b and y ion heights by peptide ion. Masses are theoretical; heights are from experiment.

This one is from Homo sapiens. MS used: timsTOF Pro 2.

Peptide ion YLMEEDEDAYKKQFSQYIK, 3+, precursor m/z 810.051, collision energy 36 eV
260.197 | 34% "y2"
277.155 | 39% "b2"
408.195 | 38% "b3"
423.260 | 31% "y3"
457.243 | 21% "y7(2+)"
521.290 | 39% "y8(2+)"
537.238 | 20% "b4"
551.319 | 24% "y4"
585.338 | 43% "y9(2+)"
638.351 | 22% "y5"
666.280 | 11% "b5"
666.869 | 60% "y10(2+)"
702.388 | 24% "y11(2+)"
758.337 | 25% "b12(2+)"
781.307 | 10% "b6"
785.419 | 58% "y6"
824.422 | 68% "y13(2+)"
881.936 | 46% "y14(2+)"
910.350 | 22% "b7"
913.478 | 30% "y7"
946.457 | 52% "y15(2+)"
1003.446 | 35% "b16(2+)"
1010.979 | 47% "y16(2+)"
1041.573 | 39% "y8"
1076.499 | 100% "y17(2+)"
1096.414 | 25% "b9"
1133.041 | 40% "y18(2+)"
1169.668 | 57% "y9"
1515.667 | 11% "b12"

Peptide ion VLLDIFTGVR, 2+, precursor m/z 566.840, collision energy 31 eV
331.209 | 29% "y3"
432.257 | 36% "y4"
441.271 | 56% "b4"
554.355 | 27% "b5"
579.325 | 56% "y5"
692.409 | 73% "y6"
807.436 | 68% "y7"
920.520 | 74% "y8"
1033.604 | 100% "y9"

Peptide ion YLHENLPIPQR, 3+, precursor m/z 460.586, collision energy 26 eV
257.161 | 100% "y4(2+)"
400.230 | 60% "y3"
414.214 | 15% "b3"
434.222 | 14% "b7(2+)"
513.314 | 15% "y4"
543.256 | 44% "b4"
610.367 | 92% "y5"
657.299 | 78% "b5"
770.383 | 56% "b6"
867.436 | 36% "b7"

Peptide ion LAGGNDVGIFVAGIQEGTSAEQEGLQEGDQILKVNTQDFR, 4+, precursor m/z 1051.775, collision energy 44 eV
528.241 | 48% "b6"
627.310 | 55% "b7"
780.363 | 45% "y6"
797.415 | 42% "b9"
895.955 | 45% "y15(2+)"
944.484 | 18% "b10"
981.008 | 43% "y17(2+)"
1007.527 | 100% "y8"
1045.529 | 23% "y18(2+)"
1109.559 | 38% "y19(2+)"
1171.611 | 47% "b13"
1174.080 | 77% "y20(2+)"
1233.695 | 40% "y10"
1253.114 | 17% "y22(2+)"
1284.695 | 18% "b14"
1303.638 | 43% "y23(2+)"
1332.149 | 47% "y24(2+)"
1396.670 | 82% "y25(2+)"

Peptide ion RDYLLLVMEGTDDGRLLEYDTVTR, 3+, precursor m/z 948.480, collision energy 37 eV
375.235 | 14% "y3"
476.283 | 66% "y4"
661.857 | 93% "y11(2+)"
719.370 | 14% "y12(2+)"
754.373 | 49% "y6"
855.918 | 77% "y15(2+)"
1035.494 | 100% "y18(2+)"
1109.584 | 58% "y9"
1184.578 | 63% "b20(2+)"
1521.725 | 40% "b13"

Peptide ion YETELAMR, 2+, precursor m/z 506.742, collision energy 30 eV
293.113 | 29% "b2"
306.159 | 33% "y2"
377.197 | 37% "y3"
490.281 | 94% "y4"
523.203 | 55% "b4"
619.323 | 31% "y5"
720.371 | 100% "y6"
849.413 | 12% "y7"

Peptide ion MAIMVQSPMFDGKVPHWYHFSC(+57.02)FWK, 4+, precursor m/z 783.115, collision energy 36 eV
316.169 | 67% "b3"
447.209 | 42% "b4"
480.261 | 21% "y3"
506.229 | 100% "y7(2+)"
546.278 | 44% "b5"
640.291 | 85% "y4"
680.800 | 83% "y9(2+)"
727.323 | 21% "y5"
797.856 | 62% "y11(2+)"
1070.996 | 48% "y16(2+)"
1185.043 | 98% "y18(2+)"

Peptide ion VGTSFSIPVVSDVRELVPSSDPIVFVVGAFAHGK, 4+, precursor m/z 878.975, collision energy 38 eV
341.193 | 43% "y3"
345.177 | 20% "b4"
393.716 | 44% "y8(2+)"
412.230 | 40% "y4"
443.251 | 70% "y9(2+)"
492.245 | 8% "b5"
516.785 | 37% "y10(2+)"
559.299 | 8% "y5"
566.319 | 18% "y11(2+)"
579.277 | 17% "b6"
622.861 | 31% "y12(2+)"
630.336 | 19% "y6"
671.388 | 9% "y13(2+)"
687.357 | 63% "y7"
692.361 | 9% "b7"
786.426 | 100% "y8"
787.415 | 19% "b15(2+)"
789.414 | 22% "b8"
864.459 | 10% "y17(2+)"
885.494 | 21% "y9"
888.483 | 8% "b9"
893.491 | 8% "b17(2+)"
1032.562 | 51% "y10"
1086.563 | 8% "b21(2+)"
1131.631 | 31% "y11"
1135.089 | 40% "b22(2+)"
1191.631 | 30% "b23(2+)"
1244.715 | 31% "y12"
1263.671 | 19% "y24(2+)"
1314.700 | 20% "b25(2+)"
1364.234 | 8% "b26(2+)"
1411.266 | 10% "y27(2+)"